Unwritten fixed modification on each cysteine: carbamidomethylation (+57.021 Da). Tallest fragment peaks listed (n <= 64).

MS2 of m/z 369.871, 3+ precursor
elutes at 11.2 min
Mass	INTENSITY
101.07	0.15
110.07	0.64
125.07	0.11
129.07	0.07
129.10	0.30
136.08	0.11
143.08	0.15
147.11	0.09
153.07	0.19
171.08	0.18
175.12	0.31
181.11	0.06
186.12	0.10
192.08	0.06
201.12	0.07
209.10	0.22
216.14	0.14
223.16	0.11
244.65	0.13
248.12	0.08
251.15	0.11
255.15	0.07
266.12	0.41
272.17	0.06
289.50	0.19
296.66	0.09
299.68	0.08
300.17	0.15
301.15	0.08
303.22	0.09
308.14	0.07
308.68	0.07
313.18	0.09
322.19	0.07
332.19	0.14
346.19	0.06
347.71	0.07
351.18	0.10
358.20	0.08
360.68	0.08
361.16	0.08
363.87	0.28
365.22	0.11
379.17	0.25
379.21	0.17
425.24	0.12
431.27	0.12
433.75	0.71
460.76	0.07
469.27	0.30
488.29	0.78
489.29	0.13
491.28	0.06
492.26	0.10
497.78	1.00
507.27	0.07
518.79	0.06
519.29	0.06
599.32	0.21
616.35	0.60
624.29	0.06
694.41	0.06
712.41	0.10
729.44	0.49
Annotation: 175.12 -> y(1); 303.22 -> y(2); 431.27 -> y(4); 216.14 -> y(4)++; 488.29 -> y(5); 244.65 -> y(5)++; 616.35 -> y(6); 308.68 -> y(6)++; 729.44 -> y(7); 365.22 -> y(7)++; 433.75 -> y(8)++; 289.50 -> y(8)+++; 469.27 -> y(9)++; 313.18 -> y(9)+++; 497.78 -> y(10)++; 332.19 -> y(10)+++; 171.08 -> b(2); 379.17 -> b(4); 492.26 -> b(5); 599.32 -> y(6)-NH3; 300.17 -> y(6)-NH3++; 712.41 -> y(7)-NH3; 425.24 -> y(8)-NH3++; 460.76 -> y(9)-NH3++; 153.07 -> b(2)-H2O; 361.16 -> b(4)-H2O; 143.08 -> a(2); 351.18 -> a(4); 363.87 -> p-H2O+++; 129.07 -> int GA; 181.11 -> int AH-CO; 209.10 -> int AH; 223.16 -> int HL-CO; 251.15 -> int HL; 266.12 -> int GAH; 322.19 -> int AHL; 379.21 -> int HLQ; 101.07 -> imm Q; 110.07 -> imm H
Call: (ac)-AGAHLQGGAKR, confident, 99%
Chemical formula: C46H78N18O14
Calculated mass: 1106.5945 Da
Intensity explained: 81%
Cleavages seen: 9 of 10
Protein's organism: Homo sapiens

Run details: The biological source of the sample is Homo sapiens. Protein digestion was performed with trypsin. Ion dissociation was performed by HCD.